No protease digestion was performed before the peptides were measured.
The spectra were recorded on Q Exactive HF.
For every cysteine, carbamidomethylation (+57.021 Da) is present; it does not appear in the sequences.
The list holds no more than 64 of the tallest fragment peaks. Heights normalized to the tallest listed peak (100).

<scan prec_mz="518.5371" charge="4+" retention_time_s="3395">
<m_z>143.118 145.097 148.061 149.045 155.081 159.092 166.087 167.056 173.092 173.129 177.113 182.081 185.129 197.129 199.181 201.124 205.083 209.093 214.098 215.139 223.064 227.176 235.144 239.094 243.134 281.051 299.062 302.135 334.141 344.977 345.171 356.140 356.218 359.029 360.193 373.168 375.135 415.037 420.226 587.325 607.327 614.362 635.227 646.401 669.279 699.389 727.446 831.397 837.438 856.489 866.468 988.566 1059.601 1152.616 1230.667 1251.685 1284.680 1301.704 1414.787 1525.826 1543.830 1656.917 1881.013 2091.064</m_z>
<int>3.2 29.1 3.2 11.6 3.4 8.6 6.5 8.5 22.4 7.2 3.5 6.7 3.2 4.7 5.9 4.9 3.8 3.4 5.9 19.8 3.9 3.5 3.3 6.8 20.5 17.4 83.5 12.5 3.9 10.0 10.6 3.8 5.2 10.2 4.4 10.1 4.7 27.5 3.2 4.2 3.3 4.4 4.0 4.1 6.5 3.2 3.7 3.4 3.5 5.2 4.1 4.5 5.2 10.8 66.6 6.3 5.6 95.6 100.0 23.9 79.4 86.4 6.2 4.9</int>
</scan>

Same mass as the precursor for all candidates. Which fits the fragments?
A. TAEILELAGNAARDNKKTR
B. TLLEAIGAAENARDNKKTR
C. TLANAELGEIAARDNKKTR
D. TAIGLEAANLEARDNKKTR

A, that is, TAEILELAGNAARDNKKTR. Series b and y, matched ions: 11 for A, 4 for B, 5 for C and 4 for D.

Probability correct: 99%
What each peak is: 145.097 [a2+] | 155.081 [b2-H2O+] | 173.092 [b2+] | 185.129 [int(LA)] | 199.181 [int(IL-CO)] | 215.139 [int(EI-CO)] | 227.176 [int(IL)] | 243.134 [int(EI)] | 302.135 [b3+] | 356.218 [int(EIL)] | 587.325 [y10++] | 607.327 [y11-NH3++] | 646.401 [y5+] | 699.389 [y13-NH3++] | 988.566 [y8+] | 1059.601 [y9+] | 1230.667 [y11+] | 1284.680 [y12-NH3+] | 1301.704 [y12+] | 1414.787 [y13+] | 1525.826 [y14-H2O+] | 1543.830 [y14+] | 1656.917 [y15+]